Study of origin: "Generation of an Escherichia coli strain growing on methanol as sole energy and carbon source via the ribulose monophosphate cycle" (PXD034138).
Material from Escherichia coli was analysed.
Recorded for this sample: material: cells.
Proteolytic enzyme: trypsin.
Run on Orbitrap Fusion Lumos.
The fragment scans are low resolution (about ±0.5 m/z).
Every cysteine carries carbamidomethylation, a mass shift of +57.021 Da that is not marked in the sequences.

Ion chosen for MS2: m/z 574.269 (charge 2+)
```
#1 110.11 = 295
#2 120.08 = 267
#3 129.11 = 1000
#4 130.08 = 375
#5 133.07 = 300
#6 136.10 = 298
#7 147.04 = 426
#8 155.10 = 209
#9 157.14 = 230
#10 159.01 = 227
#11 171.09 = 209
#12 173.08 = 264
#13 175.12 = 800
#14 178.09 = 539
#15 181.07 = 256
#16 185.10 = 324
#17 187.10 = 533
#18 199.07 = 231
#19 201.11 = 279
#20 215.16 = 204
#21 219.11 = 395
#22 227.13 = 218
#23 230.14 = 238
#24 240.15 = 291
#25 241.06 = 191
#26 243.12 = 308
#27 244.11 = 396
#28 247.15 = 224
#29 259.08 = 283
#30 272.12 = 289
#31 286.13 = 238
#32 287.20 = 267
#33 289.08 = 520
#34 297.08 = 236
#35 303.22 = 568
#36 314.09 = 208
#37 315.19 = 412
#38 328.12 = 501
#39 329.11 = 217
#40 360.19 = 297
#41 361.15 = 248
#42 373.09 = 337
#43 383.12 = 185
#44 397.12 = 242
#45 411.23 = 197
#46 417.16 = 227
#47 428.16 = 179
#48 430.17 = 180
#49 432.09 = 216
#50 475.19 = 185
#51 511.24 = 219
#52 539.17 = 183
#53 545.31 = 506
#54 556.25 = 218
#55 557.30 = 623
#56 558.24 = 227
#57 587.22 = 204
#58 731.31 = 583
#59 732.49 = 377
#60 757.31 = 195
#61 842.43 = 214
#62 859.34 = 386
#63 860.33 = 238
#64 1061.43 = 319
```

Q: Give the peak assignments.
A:
m/z 133.07: a1
m/z 157.14: y1-H2O
m/z 159.01: imm W
m/z 175.12: y1
m/z 272.12: b2-NH3
m/z 286.13: y2-NH3
m/z 289.08: b2
m/z 303.22: y2
m/z 417.16: b3
m/z 430.17: y6++
m/z 432.09: y3
m/z 545.31: y4
m/z 731.31: y5
m/z 842.43: y6-NH3
m/z 859.34: y6
m/z 860.33: y6 isotope

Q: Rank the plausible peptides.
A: CQQWLEQR 99%

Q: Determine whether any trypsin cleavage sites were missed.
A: No, none.

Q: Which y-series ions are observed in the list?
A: y1, y2, y3, y4, y5 and y6.

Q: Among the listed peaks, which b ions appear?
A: b2 and b3.